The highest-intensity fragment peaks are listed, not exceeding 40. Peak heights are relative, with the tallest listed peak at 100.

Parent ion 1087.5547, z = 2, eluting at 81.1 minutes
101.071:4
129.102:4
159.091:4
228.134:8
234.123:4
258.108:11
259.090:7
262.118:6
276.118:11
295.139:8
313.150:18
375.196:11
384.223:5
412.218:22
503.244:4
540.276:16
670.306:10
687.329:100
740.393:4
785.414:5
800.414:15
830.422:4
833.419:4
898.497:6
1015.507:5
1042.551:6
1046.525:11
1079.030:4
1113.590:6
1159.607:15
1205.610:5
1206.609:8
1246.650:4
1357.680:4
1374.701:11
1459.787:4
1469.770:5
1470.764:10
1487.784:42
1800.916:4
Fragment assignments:
y2 +QE 276.118
y4 +QV 503.244
y6 +PS 687.329
y7 +I 800.414
y9 +SQ 1015.507
b2 +NF 262.118
b8 833.419
b10 +NV 1046.525
b11 +I 1159.607
b12 +S 1246.650
b13 +Q 1374.701
b14 +I 1487.784
y2-18 258.108
y2-17 259.090
y6-17 670.306
b13-17 1357.680
b14-18 1469.770
b14-17 1470.764
a2 234.123
a14 1459.787
int QV 228.134
int PSQ-18 295.139
int PSQ 313.150
int PSQV 412.218
int PSQVQ 540.276
Q immonium 101.071
Proposed sequence: NFLAGSKDNVISQIPSQVQE [99%]
Mods: none; Elemental formula: C94H152N26O33; Mass error: -3.1 ppm; Intensity explained: 83%; Precursor neutral mass: 2173.095 Da; Peptide ends: one end was not made by the enzyme

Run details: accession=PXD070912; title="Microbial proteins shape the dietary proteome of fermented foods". Experimental condition: material: tempeh; extract: SDS lysate, S-Trap tryptic peptides. The digest was prepared with trypsin. Spectra were recorded on Orbitrap Exploris 480 using HCD fragmentation.